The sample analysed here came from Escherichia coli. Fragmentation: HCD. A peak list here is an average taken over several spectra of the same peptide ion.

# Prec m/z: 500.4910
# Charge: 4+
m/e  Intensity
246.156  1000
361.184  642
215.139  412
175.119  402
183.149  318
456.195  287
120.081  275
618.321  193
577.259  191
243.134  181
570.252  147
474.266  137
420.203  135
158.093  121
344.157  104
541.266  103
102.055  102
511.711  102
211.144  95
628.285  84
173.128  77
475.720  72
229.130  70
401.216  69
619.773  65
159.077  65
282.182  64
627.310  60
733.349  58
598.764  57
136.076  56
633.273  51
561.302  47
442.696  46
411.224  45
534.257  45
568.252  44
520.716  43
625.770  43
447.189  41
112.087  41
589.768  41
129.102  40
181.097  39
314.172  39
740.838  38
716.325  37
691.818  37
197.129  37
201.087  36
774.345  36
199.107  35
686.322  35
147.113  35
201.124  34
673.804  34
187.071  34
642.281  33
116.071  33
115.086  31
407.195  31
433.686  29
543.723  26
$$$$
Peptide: IEPIAELFSDLDGSIDAR, carrying a potassium ion in place of a proton (+37.956 Da) at an undetermined site (confidence 90%)
Identified fragments:
- y1, 175.119
- y2, 246.156
- y3, 361.184
- y3^2, 181.097
- y4, 474.266
- y5, 561.302
- y6, 618.321
- y7, 733.349
- b2, 243.134
- y1-NH3, 158.093
- y2-NH3, 229.130
- y3-NH3, 344.157
- y7-NH3, 716.325
- y11-NH3^2, 589.768
- a2, 215.139
- internal-DA-CO, 159.077
- internal-SI-CO, 173.128
- internal-PI-CO, 183.149
- internal-DA, 187.071
- internal-SI, 201.124
- internal-PI, 211.144
- internal-PIA, 282.182
- internal-EPIA, 411.224
- E immonium, 102.055
- R-NH3 immonium, 112.087
- F immonium, 120.081